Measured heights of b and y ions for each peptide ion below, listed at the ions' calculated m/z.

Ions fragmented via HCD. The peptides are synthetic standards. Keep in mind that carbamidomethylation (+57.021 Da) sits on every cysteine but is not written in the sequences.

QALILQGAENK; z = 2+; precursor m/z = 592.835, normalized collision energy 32
{147.113, 0.13} y1
{200.103, 0.38} b2
{261.156, 0.29} y2
{313.187, 0.54} b3
{380.203, 0.03} y7++
{390.198, 0.10} y3
{426.271, 0.09} b4
{461.235, 0.08} y4
{518.257, 0.61} y5
{539.355, 0.02} b5
{646.315, 0.37} y6
{759.400, 1.00} y7
{872.484, 0.41} y8
{985.568, 0.37} y9
{1038.558, 0.01} b10
{1056.605, 0.07} y10

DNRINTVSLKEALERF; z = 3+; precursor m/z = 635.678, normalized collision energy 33
{166.086, 0.13} y1
{226.119, 0.01} y3++
{230.077, 0.02} b2
{307.156, 0.05} b5++
{322.187, 0.16} y2
{357.680, 0.17} b6++
{386.178, 0.06} b3
{407.214, 0.04} b7++
{446.748, 0.36} y7++
{450.730, 0.12} b8++
{451.230, 0.18} y3
{499.262, 0.06} b4
{503.290, 0.09} y8++
{546.806, 0.14} y9++
{564.314, 0.24} y4
{571.320, 0.04} b10++
{613.305, 0.14} b5
{635.351, 0.75} y5
{635.841, 0.30} b11++
{646.864, 0.02} y11++
{671.360, 0.06} b12++
{703.886, 0.03} y12++
{714.353, 0.32} b6
{760.428, 0.03} y13++
{764.394, 1.00} y6
{813.421, 0.19} b7
{892.489, 0.32} y7
{900.453, 0.28} b8
{1005.573, 0.08} y8
{1013.537, 0.27} b9
{1092.605, 0.18} y9
{1141.632, 0.01} b10

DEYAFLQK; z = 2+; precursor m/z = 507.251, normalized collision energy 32
{147.113, 0.23} y1
{245.077, 0.83} b2
{275.171, 0.32} y2
{385.216, 0.05} y6++
{388.255, 0.33} y3
{408.140, 0.13} b3
{479.177, 0.06} b4
{535.324, 0.53} y4
{606.361, 0.78} y5
{769.424, 1.00} y6

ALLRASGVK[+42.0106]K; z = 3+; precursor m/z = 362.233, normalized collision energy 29
{147.113, 0.15} y1
{185.128, 0.08} b2
{317.218, 0.19} y2
{394.243, 0.07} y7++
{416.287, 0.01} y3
{450.785, 1.00} y8++
{454.314, 0.01} b4
{473.308, 0.03} y4
{507.327, 0.26} y9++
{560.340, 0.02} y5
{631.377, 0.04} y6

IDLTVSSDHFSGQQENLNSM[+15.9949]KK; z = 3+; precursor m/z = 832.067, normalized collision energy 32
{147.113, 0.04} y1
{229.118, 0.35} b2
{275.208, 0.04} y2
{342.202, 0.09} b3
{422.243, 0.04} y3
{443.250, 0.06} b4
{509.275, 0.07} y4
{623.318, 0.10} y5
{736.402, 0.06} y6
{822.879, 0.04} b15++
{832.396, 1.00} y14++
{850.445, 0.08} y7
{933.426, 0.06} y16++
{936.442, 0.08} b17++
{976.942, 0.23} y17++
{979.488, 0.04} y8
{1026.476, 0.11} y18++
{1036.980, 0.04} b19++
{1077.000, 0.17} y19++
{1107.546, 0.04} y9
{1133.542, 0.06} y20++
{1191.056, 0.08} y21++
{1292.626, 0.06} y11
{1379.658, 0.06} y12
{1526.727, 0.03} y13

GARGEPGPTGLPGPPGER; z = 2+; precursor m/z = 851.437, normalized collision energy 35
{175.119, 0.64} y1
{285.167, 0.28} b3
{342.188, 0.06} b4
{440.717, 0.04} b10++
{458.236, 0.03} y4
{471.231, 0.97} b5
{555.289, 0.21} y5
{568.284, 0.04} b6
{616.325, 0.20} y13++
{709.363, 0.85} y7
{787.408, 0.05} y16++
{822.447, 0.06} y8
{879.468, 0.17} y9
{993.511, 0.52} b11
{1077.569, 0.17} y11
{1134.590, 0.14} y12
{1147.585, 0.26} b13
{1231.643, 1.00} y13
{1417.707, 0.19} y15
{1527.755, 0.11} b17

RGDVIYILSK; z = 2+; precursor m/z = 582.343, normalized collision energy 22
{147.113, 0.37} y1
{234.145, 1.00} y2
{329.157, 0.21} b3
{347.229, 0.50} y3
{352.690, 0.08} b6++
{409.232, 0.33} b7++
{460.313, 0.13} y4
{465.774, 0.29} b8++
{541.309, 0.16} b5
{623.376, 0.09} y5
{704.373, 0.42} b6
{817.457, 0.84} b7
{835.529, 0.17} y7
{930.541, 0.90} b8
{1007.577, 0.04} y9
{1017.573, 0.44} b9

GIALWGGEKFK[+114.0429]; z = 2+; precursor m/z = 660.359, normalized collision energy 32
{171.113, 0.27} b2
{242.150, 0.78} b3
{261.156, 0.04} y1
{355.234, 0.08} b4
{483.246, 0.08} y7++
{536.319, 0.11} y3
{539.788, 0.02} y8++
{541.313, 0.06} b5
{631.848, 0.02} y10++
{665.362, 0.06} y4
{722.383, 0.20} y5
{779.405, 0.95} y6
{965.484, 1.00} y7
{1059.562, 0.04} b10
{1078.568, 0.20} y8
{1149.605, 0.13} y9

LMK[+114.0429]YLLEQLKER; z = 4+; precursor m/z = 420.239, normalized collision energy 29
{175.119, 0.11} y1
{244.138, 0.05} b3++
{245.132, 0.09} b2
{273.174, 0.02} y4++
{304.162, 0.13} y2
{305.847, 0.02} y7+++
{337.203, 0.09} y5++
{401.725, 0.27} y6++
{432.257, 0.24} y3
{458.267, 1.00} y7++
{478.609, 0.07} y10+++
{487.270, 0.11} b3
{503.276, 0.09} b7++
{514.809, 0.44} y8++
{522.289, 0.10} y11+++
{545.341, 0.28} y4
{596.340, 0.41} y9++
{650.333, 0.11} b4
{673.399, 0.35} y5
{717.409, 0.02} y10++
{763.417, 0.04} b5
{802.442, 0.37} y6
{915.526, 0.22} y7
{1028.610, 0.03} y8
{1191.673, 0.03} y9

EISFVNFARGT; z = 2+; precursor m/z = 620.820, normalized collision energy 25
{120.066, 0.01} y1
{177.087, 0.02} y2
{243.134, 0.26} b2
{330.166, 0.09} b3
{333.188, 0.11} y3
{382.706, 0.03} y7++
{404.225, 0.21} y4
{456.240, 0.06} y8++
{477.234, 0.06} b4
{499.756, 0.08} y9++
{532.780, 0.02} b9++
{551.294, 0.26} y5
{556.298, 0.02} y10++
{561.291, 0.02} b10++
{576.303, 0.05} b5
{665.337, 1.00} y6
{690.346, 0.01} b6
{764.405, 0.60} y7
{911.473, 0.23} y8
{998.505, 0.85} y9

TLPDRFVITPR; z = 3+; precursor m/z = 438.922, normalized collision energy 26
{175.119, 0.02} y1
{215.139, 0.06} b2
{373.219, 0.01} y3
{444.774, 0.03} y7++
{486.303, 0.01} y4
{502.288, 0.02} y8++
{550.814, 1.00} y9++
{829.457, 0.01} b7

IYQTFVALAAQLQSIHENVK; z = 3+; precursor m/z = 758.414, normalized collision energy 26
{147.113, 0.07} y1
{246.181, 0.04} y2
{277.155, 0.67} b2
{360.224, 0.09} y3
{370.208, 0.01} y6++
{405.213, 0.39} b3
{413.725, 0.01} y7++
{477.754, 0.02} y8++
{489.267, 0.15} y4
{506.261, 0.14} b4
{534.296, 0.04} y9++
{598.325, 0.05} y10++
{626.326, 0.32} y5
{633.844, 0.22} y11++
{653.329, 0.09} b5
{669.362, 0.40} y12++
{725.904, 0.46} y13++
{739.410, 0.08} y6
{752.398, 0.23} b6
{761.423, 0.95} y14++
{810.957, 0.91} y15++
{823.435, 0.04} b7
{826.442, 0.28} y7
{884.491, 0.66} y16++
{935.015, 1.00} y17++
{936.519, 0.16} b8
{954.500, 0.26} y8
{999.044, 0.83} y18++
{1064.065, 0.01} b19++
{1067.584, 0.20} y9
{1080.576, 0.18} y19++
{1195.643, 0.13} y10
{1266.680, 0.19} y11
{1337.717, 0.16} y12
{1450.801, 0.06} y13
{1521.838, 0.05} y14

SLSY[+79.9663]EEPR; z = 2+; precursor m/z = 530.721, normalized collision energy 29
{175.119, 0.04} y1
{201.123, 0.20} b2
{272.172, 0.19} y2
{288.155, 0.03} b3
{401.214, 0.06} y3
{430.663, 0.34} y6++
{487.205, 0.07} y7++
{530.257, 0.51} y4
{773.287, 0.17} y5
{860.319, 1.00} y6

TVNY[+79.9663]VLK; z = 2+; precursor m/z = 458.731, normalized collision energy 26
{147.113, 0.04} y1
{201.123, 0.21} b2
{260.197, 0.02} y2
{315.166, 0.01} b3
{359.265, 0.02} y3
{408.207, 0.06} y6++
{558.196, 0.02} b4
{602.295, 0.06} y4
{657.264, 0.01} b5
{716.338, 1.00} y5
{815.406, 0.07} y6